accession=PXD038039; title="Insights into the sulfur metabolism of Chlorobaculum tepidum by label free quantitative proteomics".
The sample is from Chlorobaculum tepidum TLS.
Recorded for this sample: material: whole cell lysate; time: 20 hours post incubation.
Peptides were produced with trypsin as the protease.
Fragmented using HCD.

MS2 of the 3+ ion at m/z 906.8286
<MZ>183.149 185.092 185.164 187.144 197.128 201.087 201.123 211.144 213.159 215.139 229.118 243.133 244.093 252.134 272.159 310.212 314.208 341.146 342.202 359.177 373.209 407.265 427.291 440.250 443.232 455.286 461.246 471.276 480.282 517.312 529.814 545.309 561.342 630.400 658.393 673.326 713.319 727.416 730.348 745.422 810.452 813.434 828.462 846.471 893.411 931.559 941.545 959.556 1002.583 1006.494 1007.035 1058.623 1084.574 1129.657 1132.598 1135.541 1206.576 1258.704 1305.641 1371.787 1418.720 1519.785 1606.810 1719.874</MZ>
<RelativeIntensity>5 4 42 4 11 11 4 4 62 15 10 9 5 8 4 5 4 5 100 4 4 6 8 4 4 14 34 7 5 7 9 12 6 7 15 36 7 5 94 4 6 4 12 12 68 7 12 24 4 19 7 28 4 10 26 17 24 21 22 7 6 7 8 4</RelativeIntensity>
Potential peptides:
#1 IVEIPPGPPVLSTIVAEIYGPDQASR, probability 0.99
Error: -0.0 ppm; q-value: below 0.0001; Protein's organism: Chlorobaculum tepidum; Neutral mass: 2717.464 Da
Peak annotations: 342.202 is b_3, 730.348 is y_7, 893.411 is y_8, 213.159 is b_2, 185.164 is a_2, 673.326 is y_6, 461.246 is y_4, 1132.598 is y_22^2, 1206.576 is y_11, 1305.641 is y_12, 1006.494 is y_9, 1135.541 is y_10, 215.139 is int TI, 455.286 is b_4, 545.309 is int PPGPPV, 197.128 is int PV, 201.087 is int AE, 229.118 is int VE, 243.133 is int EI, 252.134 is int PPG, 1606.810 is y_15, 427.291 is a_4, 1007.035 is y_19^2, 713.319 is y_7-NH3, 1519.785 is y_14, 1418.720 is y_13, 407.265 is int PPVL, 561.342 is int PGPPVL, 183.149 is int IP-CO, 341.146 is int PDQ, 244.093 is int DQ, 310.212 is int PVL, 211.144 is int IP, 314.208 is a_3, 443.232 is y_4-H2O, 187.144 is int TI-CO, 201.123 is int LS